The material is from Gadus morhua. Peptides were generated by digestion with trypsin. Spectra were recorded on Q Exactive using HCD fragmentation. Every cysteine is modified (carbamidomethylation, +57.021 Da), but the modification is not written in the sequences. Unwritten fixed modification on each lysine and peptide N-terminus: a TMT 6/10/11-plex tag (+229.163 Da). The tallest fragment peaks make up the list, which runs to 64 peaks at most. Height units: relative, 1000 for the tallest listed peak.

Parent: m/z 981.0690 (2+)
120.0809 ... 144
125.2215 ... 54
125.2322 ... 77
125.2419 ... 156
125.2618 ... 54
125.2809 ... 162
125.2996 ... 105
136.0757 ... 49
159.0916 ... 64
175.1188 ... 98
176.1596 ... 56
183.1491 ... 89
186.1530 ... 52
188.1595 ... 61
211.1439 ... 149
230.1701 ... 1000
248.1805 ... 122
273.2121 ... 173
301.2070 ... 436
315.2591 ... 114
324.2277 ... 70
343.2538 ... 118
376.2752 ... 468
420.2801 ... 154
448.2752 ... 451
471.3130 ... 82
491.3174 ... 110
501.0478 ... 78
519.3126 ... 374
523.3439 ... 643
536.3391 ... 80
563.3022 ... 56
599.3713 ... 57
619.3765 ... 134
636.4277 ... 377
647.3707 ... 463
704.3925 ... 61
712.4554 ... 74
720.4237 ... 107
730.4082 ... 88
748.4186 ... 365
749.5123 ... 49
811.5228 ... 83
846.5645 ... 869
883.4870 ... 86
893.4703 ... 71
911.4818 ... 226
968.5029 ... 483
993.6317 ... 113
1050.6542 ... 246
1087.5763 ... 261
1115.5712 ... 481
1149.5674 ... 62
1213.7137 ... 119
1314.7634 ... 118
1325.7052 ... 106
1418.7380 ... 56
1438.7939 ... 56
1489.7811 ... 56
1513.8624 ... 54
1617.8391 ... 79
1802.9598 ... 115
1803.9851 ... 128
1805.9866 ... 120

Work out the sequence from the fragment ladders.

The neutral mass calculated from the precursor m/z 981.0690 and charge 2+ is 1960.123 Da.

y series (read from the C-terminus; start 19.018, water plus a proton):
y1 376.2752: +357.2574 = K(+229.16)
y2 523.3439: +147.0687 = F
y3 636.4277: +113.0838 = L/I
y4 749.5123: +113.0846 = L/I
y5 846.5645: +97.0522 = P
y6 993.6317: +147.0672 = F
y7 1050.6542: +57.0225 = G
y8 1213.7137: +163.0595 = Y
y9 1314.7634: +101.0497 = T
y11 1513.8624: +199.0990 = a gap consistent with A + Q
What remains between the final y ion and the whole peptide (MH+)? 447.27 = a gap consistent with A + F, after taking off the terminal +229.16

b series | from N-terminus | start H+ (1.007):
b1 301.2070: +300.1997 = A with the terminal +229.16
b2 448.2752: +147.0682 = F
b3 519.3126: +71.0374 = A
b4 647.3707: +128.0581 = Q
b5 748.4186: +101.0479 = T
b6 911.4818: +163.0632 = Y
b7 968.5029: +57.0211 = G
b8 1115.5712: +147.0683 = F
b10 1325.7052: +210.1340 = a gap consistent with L/I + P
b11 1438.7939: +113.0887 = L/I
Remainder from the last b ion to MH+ minus water: 504.33 = a gap consistent with F + K(+229.16)

The matching sequence is AFAQTYGFPIIFK, which has a calculated mass of 1960.123 Da. These steps cannot tell L from I.

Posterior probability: 0.99
Fragment matches: 120.0809 (imm F); 136.0757 (imm Y); 183.1491 (PI-CO internal); 211.1439 (PI internal); 230.1701 (intact tag); 273.2121 (a1); 301.2070 (b1); 324.2277 (PII internal); 376.2752 (y1); 420.2801 (a2); 448.2752 (b2); 491.3174 (a3); 519.3126 (b3); 523.3439 (y2); 619.3765 (a4); 636.4277 (y3); 647.3707 (b4); 720.4237 (a5); 730.4082 (b5-H2O); 748.4186 (b5); 749.5123 (y4); 846.5645 (y5); 883.4870 (a6); 893.4703 (b6-H2O); 911.4818 (b6); 968.5029 (b7); 993.6317 (y6); 1050.6542 (y7); 1087.5763 (a8); 1115.5712 (b8); 1213.7137 (y8); 1314.7634 (y9); 1325.7052 (b10); 1438.7939 (b11); 1513.8624 (y11)